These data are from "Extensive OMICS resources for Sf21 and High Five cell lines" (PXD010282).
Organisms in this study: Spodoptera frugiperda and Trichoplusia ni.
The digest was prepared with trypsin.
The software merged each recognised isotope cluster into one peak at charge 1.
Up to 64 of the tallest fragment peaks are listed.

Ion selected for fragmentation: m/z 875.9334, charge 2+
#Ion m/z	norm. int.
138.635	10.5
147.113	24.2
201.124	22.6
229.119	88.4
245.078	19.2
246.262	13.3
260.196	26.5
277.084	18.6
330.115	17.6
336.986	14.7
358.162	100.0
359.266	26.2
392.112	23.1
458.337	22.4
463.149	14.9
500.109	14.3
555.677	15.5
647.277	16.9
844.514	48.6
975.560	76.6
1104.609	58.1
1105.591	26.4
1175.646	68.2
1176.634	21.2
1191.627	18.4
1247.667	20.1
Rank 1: LDEM[Oxidation]AAEMADSIVVLK
Chance of being right: 99%
Competing matches: none
Mods: oxidation on M4
Elemental formula: C74H127N17O27S2
Calculated mass: 1749.8529 Da
Precursor mass error: -0.4 ppm
Share of listed intensity explained: 77%
Backbone bonds with an ion: 10 of 15
Precursor neutral mass: 1749.852 Da
Residues whose order the peaks leave open: L1-D2, M4-A5, A9-I12
Identified fragments:
m/z 358.16: b3
m/z 229.12: b2
m/z 975.56: y9
m/z 1175.65: y11
m/z 1104.61: y10
m/z 844.51: y8
m/z 260.20: y2
m/z 359.27: y3
m/z 147.11: y1
m/z 392.11: int DEM[Oxidation]
m/z 201.12: a2
m/z 458.34: y4
m/z 245.08: int DE
m/z 647.28: b6
m/z 463.15: int DEM[Oxidation]A